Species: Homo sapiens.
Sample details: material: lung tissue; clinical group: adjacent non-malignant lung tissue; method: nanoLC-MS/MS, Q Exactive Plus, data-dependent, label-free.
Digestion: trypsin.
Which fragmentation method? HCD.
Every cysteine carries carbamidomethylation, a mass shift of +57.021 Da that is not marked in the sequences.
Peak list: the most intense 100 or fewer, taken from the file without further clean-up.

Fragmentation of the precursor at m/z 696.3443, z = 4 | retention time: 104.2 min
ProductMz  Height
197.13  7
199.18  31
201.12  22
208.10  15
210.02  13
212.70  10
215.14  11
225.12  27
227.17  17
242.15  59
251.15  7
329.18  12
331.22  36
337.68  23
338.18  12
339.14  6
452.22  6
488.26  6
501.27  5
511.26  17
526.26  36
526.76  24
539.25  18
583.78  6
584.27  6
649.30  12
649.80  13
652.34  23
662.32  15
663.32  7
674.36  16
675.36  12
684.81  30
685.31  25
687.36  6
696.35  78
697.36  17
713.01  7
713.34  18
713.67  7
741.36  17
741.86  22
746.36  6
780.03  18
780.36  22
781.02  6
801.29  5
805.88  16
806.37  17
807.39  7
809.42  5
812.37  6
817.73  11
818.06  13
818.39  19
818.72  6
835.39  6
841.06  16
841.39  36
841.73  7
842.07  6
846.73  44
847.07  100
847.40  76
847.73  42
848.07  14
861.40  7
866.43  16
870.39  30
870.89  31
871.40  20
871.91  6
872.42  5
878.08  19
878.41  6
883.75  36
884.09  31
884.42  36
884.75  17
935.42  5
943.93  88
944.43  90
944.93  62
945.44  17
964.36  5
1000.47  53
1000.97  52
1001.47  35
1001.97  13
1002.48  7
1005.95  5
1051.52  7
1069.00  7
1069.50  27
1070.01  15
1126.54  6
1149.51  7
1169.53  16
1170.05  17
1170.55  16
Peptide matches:
1. LQALSNRLFEELAMDVYDEVDRR (prob. 90%)
Mods: none | Elemental formula: C120H192N34O40S | Explained intensity: 50% | Bond coverage: 12 of 22 | From protein: ARF GTPase-activating protein GIT1 (GIT1, Q9Y2X7) | Position in protein: 268-290 | Observed mass: 2781.348 Da | Stretches of unproven order: L1-Q2, A3-R7, V16-D18, E19-D21
Fragment matches: b2-NH3+ = 225.12, b2+ = 242.15, y2+ = 331.22, y5++ = 337.68, y5++ isotope = 338.18, y8++ = 526.26, y8++ isotope = 526.76, y9++ = 583.78, y9++ isotope = 584.27, y10++ = 649.30, y10++ isotope = 649.80, y5+ = 674.36, y5+ isotope = 675.36, y11++ = 684.81, y11++ isotope = 685.31, precursor++++ = 696.35, y12++ = 741.36, y12++ isotope = 741.86, y13++ = 805.88, y13++ isotope = 806.37, y14-H2O++ = 861.40, b15++ = 866.43, y14++ = 870.39, y14++ isotope = 870.89, y7-NH3+ = 935.42, y15++ = 943.93, y15++ isotope = 944.43, y15++ 2nd isotope = 944.93, y15++ 3rd isotope = 945.44, y16++ = 1000.47, y16++ isotope = 1000.97, y16++ 2nd isotope = 1001.47, y16++ 3rd isotope = 1001.97, y8+ = 1051.52, y17-H2O++ = 1069.50, y17-H2O++ isotope = 1070.01, y9-NH3+ = 1149.51